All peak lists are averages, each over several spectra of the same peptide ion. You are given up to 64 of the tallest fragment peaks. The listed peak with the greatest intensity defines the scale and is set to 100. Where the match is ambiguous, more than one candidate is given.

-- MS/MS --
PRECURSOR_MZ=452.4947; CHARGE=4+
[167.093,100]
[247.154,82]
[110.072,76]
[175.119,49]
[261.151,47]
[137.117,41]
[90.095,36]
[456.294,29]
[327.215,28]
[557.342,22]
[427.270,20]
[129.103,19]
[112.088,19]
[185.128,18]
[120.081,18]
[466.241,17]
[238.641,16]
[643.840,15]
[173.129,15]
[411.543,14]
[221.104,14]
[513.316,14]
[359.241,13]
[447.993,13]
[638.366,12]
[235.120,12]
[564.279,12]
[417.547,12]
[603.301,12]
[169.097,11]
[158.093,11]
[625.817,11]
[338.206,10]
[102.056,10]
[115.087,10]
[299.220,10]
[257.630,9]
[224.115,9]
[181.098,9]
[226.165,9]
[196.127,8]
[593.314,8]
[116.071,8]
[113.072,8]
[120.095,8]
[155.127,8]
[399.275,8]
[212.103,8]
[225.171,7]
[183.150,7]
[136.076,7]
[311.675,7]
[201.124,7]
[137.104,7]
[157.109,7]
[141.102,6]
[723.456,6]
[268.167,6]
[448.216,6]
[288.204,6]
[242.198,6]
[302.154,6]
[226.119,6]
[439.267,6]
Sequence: RIGH(+57.02)TVEREDTPAIR
Posterior probability: 90%
Other candidates: (+57.02)-RIGHTVEREDTPAIR (prob. 10%)
The peaks do not settle the modification site.
Theoretical neutral mass: 1805.9496 Da | Intensity explained: 39% | Source protein: Large ribosomal subunit protein uL30 (rpmD, P0AG51) | Taxon: Escherichia coli | Stretches of unproven order: R1-G3, V6-D10
Labelled peaks, assuming the first:
m/z 110.072: immonium H
m/z 175.119: y1
m/z 261.151: b4^2
m/z 456.294: y4
m/z 327.215: b3
m/z 557.342: y5
m/z 112.088: immonium R-NH3
m/z 466.241: int IGH(+57.02)T
m/z 643.840: y11^2
m/z 359.241: y3
m/z 447.993: parent-H2O^4
m/z 417.547: b10^3
m/z 158.093: y1-NH3
m/z 625.817: b10^2
m/z 102.056: immonium E
m/z 299.220: a3
m/z 593.314: y10^2
m/z 311.675: b5^2
m/z 157.109: y1-H2O
m/z 288.204: y2
m/z 242.198: a2
m/z 439.267: y4-NH3

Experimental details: Sample organism: Escherichia coli. Precursors were fragmented using HCD.